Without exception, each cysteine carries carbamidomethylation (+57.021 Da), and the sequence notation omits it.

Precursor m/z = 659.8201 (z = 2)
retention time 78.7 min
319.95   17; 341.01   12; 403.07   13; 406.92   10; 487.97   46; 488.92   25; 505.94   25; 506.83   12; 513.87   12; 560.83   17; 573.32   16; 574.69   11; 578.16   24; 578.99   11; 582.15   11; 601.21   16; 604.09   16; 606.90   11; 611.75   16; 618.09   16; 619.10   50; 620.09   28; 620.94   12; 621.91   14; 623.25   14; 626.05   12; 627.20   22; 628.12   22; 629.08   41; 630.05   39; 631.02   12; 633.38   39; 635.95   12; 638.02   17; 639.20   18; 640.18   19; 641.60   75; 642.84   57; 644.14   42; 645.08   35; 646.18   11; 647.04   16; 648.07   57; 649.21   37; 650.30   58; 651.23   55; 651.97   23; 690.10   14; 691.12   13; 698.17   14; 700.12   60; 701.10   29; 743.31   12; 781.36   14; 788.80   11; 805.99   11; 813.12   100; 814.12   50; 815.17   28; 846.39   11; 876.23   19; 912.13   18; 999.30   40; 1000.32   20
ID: DGFSVIADYFGK
Certainty: 0.99
Modified residues: none
Elemental formula: C62H87N13O19
Share of listed intensity explained: 31%
Backbone bonds with an ion: 5 of 11
Precursor neutral mass: 1317.626 Da
Marked peaks:
319.95   17 <b3>; 341.01   12 <?>; 403.07   13 <?>; 406.92   10 <b4>; 487.97   46 <b5-H2O>; 488.92   25 <?>; 505.94   25 <b5>; 506.83   12 <?>; 513.87   12 <?>; 560.83   17 <?>; 573.32   16 <?>; 574.69   11 <?>; 578.16   24 <?>; 578.99   11 <?>; 582.15   11 <?>; 601.21   16 <?>; 604.09   16 <?>; 606.90   11 <?>; 611.75   16 <?>; 618.09   16 <?>; 619.10   50 <b6>; 620.09   28 <?>; 620.94   12 <?>; 621.91   14 <?>; 623.25   14 <?>; 626.05   12 <?>; 627.20   22 <?>; 628.12   22 <?>; 629.08   41 <y5>; 630.05   39 <?>; 631.02   12 <?>; 633.38   39 <?>; 635.95   12 <?>; 638.02   17 <?>; 639.20   18 <?>; 640.18   19 <?>; 641.60   75 <?>; 642.84   57 <?>; 644.14   42 <?>; 645.08   35 <?>; 646.18   11 <?>; 647.04   16 <?>; 648.07   57 <?>; 649.21   37 <?>; 650.30   58 <?>; 651.23   55 <?>; 651.97   23 <?>; 690.10   14 <b7>; 691.12   13 <?>; 698.17   14 <?>; 700.12   60 <y6>; 701.10   29 <y6+i>; 743.31   12 <?>; 781.36   14 <?>; 788.80   11 <?>; 805.99   11 <?>; 813.12   100 <y7>; 814.12   50 <y7+i>; 815.17   28 <?>; 846.39   11 <?>; 876.23   19 <?>; 912.13   18 <?>; 999.30   40 <y9>; 1000.32   20 <y9+i>

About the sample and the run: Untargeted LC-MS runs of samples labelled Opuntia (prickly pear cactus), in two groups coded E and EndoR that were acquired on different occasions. Enzymatic digestion was performed using trypsin. Peptide fragmentation: CID. Fragment m/z values are accurate only to about 0.5.